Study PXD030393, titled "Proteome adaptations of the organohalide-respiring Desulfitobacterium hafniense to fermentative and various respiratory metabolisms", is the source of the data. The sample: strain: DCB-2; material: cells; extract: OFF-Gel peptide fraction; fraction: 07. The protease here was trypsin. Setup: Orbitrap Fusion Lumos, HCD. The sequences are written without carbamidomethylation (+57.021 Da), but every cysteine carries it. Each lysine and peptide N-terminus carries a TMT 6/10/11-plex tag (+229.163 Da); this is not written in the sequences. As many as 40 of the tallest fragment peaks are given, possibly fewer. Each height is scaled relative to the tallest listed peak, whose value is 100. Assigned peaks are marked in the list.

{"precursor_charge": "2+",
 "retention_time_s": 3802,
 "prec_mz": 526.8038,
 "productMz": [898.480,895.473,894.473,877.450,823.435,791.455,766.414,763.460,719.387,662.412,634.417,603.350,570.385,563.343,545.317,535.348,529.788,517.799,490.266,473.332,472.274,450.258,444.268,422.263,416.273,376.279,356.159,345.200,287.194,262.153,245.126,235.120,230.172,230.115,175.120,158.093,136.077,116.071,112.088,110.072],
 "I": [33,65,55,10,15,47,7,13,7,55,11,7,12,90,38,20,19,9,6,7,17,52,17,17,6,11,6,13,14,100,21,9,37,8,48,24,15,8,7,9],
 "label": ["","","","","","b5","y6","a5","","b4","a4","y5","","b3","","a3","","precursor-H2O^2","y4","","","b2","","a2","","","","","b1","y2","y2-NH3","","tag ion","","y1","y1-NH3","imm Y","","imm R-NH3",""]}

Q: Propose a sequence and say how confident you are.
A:
1) GYLVESR, confident

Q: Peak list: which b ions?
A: b1, b2, b3, b4 and b5.

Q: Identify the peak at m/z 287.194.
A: The m/z 287.194 peak is b1, meaning the first residue (G), charge 1+.